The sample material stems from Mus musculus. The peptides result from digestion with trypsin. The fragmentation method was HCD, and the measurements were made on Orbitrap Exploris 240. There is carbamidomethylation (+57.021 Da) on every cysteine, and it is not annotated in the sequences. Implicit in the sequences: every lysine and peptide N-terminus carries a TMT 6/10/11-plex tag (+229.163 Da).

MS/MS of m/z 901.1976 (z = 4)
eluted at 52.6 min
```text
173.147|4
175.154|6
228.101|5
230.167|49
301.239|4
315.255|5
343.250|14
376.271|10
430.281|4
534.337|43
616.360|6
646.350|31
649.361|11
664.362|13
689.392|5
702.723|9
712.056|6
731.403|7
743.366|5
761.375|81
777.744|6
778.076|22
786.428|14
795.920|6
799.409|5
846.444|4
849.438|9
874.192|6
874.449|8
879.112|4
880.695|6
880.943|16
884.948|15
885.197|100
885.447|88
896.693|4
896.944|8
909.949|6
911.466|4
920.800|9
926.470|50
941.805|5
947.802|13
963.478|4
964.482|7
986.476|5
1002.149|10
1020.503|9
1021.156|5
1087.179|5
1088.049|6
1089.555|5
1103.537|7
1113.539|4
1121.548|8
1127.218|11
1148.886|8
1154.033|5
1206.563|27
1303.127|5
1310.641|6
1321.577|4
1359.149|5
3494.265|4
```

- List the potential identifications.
  LSTDDLKTEEEGKM(ox)DGEGNAEDGTK
Probability correct: 99%

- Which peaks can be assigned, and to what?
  {"tag ion": 230.167, "a1": 315.255, "b1": 343.250, "y1": 376.271, "b2": 430.281, "y3": 534.337, "b7^2+": 616.360, "b4": 646.350, "y4": 649.361, "b13^3+": 712.056, "b9^2+": 731.403, "b5-H2O": 743.366, "b5": 761.375, "b10^2+": 795.920, "b15^3+": 799.409, "y6": 849.438, "parent-CH4SO^4+": 885.197, "parent-CH4SO^4+ isotope": 885.447, "parent-H2O^4+": 896.693, "parent-NH3^4+": 896.944, "y20^3+": 947.802, "y7": 963.478, "y8": 1020.503, "y24^3+": 1087.179, "y10": 1206.563, "y11": 1321.577}

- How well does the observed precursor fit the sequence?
  The calculated m/z equals 901.2104; accordingly, the error equals -14.2 ppm.

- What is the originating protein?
  Sodium channel regulatory subunit beta-2 (Scn2b, Q56A07), residues 191 to 215.

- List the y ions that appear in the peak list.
  y1, y3, y4, y6, y7, y8, y10, y11, y20 and y24.